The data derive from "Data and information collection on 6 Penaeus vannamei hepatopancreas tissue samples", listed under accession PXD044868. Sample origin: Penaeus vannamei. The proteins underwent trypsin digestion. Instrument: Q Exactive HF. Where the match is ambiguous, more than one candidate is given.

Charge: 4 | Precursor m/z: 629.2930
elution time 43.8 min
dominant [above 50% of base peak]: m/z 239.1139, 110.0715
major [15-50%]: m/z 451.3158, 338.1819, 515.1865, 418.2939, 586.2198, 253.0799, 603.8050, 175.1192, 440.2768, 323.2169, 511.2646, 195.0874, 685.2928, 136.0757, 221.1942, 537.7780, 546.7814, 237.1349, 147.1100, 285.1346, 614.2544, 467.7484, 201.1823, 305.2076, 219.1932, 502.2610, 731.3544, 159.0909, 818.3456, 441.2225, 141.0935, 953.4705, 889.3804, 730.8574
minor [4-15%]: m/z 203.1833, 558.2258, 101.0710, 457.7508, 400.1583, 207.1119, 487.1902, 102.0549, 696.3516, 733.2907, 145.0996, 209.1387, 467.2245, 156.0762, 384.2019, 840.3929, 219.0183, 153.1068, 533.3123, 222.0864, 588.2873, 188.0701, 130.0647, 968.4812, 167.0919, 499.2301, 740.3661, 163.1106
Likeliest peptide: [iTRAQ8plex]-THVEYSANQGSFADDFHVW
Confidence in the match: almost certain
Molecular formula: C107[13C]7H156N29[15N]O35 | Calculated mass: 2513.1555 Da | Mass error: -5.0 ppm | Matched intensity: 37% | Neutral mass: 2513.143 Da | Order not fixed by the main ion series: T1-Y5, Q9-G10, S11-F12, H17-W19
Fragment annotation:
* 441.2225 = y3
* 588.2873 = y4
* 818.3456 = y6
* 889.3804 = y7
* 467.7484 = b5^2
* 511.2646 = b6^2
* 546.7814 = b7^2
* 603.8050 = b8^2
* 696.3516 = b10^2
* 502.2610 = b6-H2O^2
* 537.7780 = b7-H2O^2
* 730.8574 = b11-H2O^2
* 731.3544 = b11-NH3^2
* 840.3929 = b13-NH3^2
* 384.2019 = int(FHV)
* 400.1583 = int(DFH)
* 499.2301 = int(DFHV)
* 515.1865 = int(DDFH)
* 101.0710 = Imm-Q
* 102.0549 = Imm-E
* 110.0715 = Imm-H
* 136.0757 = Imm-Y
* 159.0909 = Imm-W